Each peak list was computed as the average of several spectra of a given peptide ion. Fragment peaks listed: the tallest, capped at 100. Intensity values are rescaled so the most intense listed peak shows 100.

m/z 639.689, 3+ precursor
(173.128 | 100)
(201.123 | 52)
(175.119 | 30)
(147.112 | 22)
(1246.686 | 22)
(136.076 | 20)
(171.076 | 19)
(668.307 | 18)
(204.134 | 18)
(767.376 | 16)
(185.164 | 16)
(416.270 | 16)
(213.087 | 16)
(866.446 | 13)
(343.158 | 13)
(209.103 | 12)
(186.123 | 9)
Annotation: 147.112 y1 +K | 204.134 y2 +G | 668.307 y6 | 767.376 y7 +V | 866.446 y8 +V | 1246.686 y12 | 201.123 b2 +TV | 186.123 y2-H2O | 173.128 a2 | 343.158 IN[Deamidated]N internal
First choice: TVIN[Deamidated]NKPVALVVMDAFGK [50%] / TVINN[Deamidated]KPVALVVMDAFGK [40%]
Protein match: D-alanyl-D-alanine endopeptidase (pbpG, P0AFI5)

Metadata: Sample origin: Escherichia coli. Fragmented by HCD.